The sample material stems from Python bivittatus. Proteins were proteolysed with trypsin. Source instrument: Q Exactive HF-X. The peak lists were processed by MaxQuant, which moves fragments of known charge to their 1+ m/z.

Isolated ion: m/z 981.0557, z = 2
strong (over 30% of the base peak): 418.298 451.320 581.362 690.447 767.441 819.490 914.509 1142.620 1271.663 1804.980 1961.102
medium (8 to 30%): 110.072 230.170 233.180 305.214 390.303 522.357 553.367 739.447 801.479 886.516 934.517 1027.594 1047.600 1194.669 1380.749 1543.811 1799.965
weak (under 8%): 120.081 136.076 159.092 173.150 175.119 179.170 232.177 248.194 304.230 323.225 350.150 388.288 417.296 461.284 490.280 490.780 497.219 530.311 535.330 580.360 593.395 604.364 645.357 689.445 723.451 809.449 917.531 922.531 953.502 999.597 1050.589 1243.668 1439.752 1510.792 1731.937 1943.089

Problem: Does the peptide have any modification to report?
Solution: Yes, the peptide has a TMTpro tag on the N-terminus and a TMTpro tag on K11.

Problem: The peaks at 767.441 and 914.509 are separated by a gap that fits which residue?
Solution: The separation is 147.068, consistent with phenylalanine (F) at residue mass 147.068.

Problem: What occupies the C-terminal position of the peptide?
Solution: That is lysine (K).

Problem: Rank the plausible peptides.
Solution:
- (tmtpro)-LYWFLDEPAAK(tmtpro) (prob. 99%)

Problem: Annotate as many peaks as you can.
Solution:
ion	m/z
y4	690.447
b1	418.298
p	1961.102
b2	581.362
y1	451.320
b6	1142.620
b4	914.509
b3	767.441
b7	1271.663
y5	819.490
whole tag	305.214
y2	522.357
a1	390.303
y6	934.517
y7	1047.600
b5	1027.594
y8	1194.669
y5-H2O	801.479
a3	739.447
y9	1380.749
y10	1543.811
a4	886.516
a2	553.367
a7	1243.668
immonium F	120.081
y3	593.395
b9	1439.752
b10	1510.792
immonium Y	136.076
int(YW)	350.150
a5	999.597
int(YWF)	497.219
immonium W	159.092

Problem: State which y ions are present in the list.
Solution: y1, y2, y3, y4, y5, y6, y7, y8, y9 and y10.

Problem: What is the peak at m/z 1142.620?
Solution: At m/z 1142.620: b6, corresponding to the first 6 residues (LYWFLD), charge 1+.

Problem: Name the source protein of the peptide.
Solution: 6-phosphogluconolactonase (PGLS, A0A9F2R9J6), residues 241 to 251.